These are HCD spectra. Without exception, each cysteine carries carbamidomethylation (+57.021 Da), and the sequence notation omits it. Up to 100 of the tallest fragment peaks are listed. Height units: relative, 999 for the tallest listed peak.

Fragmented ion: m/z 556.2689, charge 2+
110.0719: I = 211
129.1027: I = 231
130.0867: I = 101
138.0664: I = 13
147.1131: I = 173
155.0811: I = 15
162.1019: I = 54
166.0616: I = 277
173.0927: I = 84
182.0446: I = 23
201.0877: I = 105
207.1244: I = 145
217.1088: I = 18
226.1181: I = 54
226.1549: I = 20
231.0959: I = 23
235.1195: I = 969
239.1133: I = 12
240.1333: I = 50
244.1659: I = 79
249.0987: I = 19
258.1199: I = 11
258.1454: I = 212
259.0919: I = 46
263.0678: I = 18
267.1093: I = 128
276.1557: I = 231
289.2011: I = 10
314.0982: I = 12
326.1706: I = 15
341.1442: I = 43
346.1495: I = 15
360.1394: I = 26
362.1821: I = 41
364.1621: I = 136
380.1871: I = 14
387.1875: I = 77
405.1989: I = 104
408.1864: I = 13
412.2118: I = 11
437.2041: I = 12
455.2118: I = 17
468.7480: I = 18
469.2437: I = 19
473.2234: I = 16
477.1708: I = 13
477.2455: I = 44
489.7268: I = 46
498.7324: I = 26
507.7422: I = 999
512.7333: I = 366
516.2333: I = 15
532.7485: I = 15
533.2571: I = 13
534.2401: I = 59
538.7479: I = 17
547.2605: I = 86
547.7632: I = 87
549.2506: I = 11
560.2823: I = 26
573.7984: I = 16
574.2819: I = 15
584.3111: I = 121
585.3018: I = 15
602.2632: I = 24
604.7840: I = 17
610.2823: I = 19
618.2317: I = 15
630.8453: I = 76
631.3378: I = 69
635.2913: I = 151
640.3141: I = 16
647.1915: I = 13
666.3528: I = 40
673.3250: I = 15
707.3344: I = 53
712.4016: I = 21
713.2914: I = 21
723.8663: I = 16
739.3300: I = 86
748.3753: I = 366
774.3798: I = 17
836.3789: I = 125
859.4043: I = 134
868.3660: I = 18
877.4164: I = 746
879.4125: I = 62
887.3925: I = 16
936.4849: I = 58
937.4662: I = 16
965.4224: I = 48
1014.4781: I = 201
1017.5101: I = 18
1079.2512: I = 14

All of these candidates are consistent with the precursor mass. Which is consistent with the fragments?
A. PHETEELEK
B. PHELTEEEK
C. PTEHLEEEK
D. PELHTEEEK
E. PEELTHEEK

Answer: B
For the b and y ions, the match counts are 10 for A, 15 for B, 9 for C, 11 for D and 8 for E.

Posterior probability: 99%
Peaks accounted for: 110.0719 H immonium; 129.1027 y1-H2O; 130.0867 y1-NH3; 147.1131 y1; 207.1244 a2; 217.1088 b2-H2O; 231.0959 int TE; 235.1195 b2; 239.1133 int HE-CO; 249.0987 int HE-H2O; 258.1454 y2-H2O; 259.0919 int EE; 267.1093 int HE; 276.1557 y2; 346.1495 b3-H2O; 360.1394 int TEE; 364.1621 b3; 387.1875 y3-H2O; 405.1989 y3; 473.2234 int ELTE; 477.2455 b4; 498.7324 y8-H2O²⁺; 507.7422 y8²⁺; 516.2333 y4-H2O; 534.2401 y4; 547.2605 precursor-H2O²⁺; 547.7632 precursor-H2O²⁺ 13C; 560.2823 b5-H2O; 635.2913 y5; 707.3344 b6; 748.3753 y6; 836.3789 b7; 859.4043 y7-H2O; 877.4164 y7; 965.4224 b8; 1014.4781 y8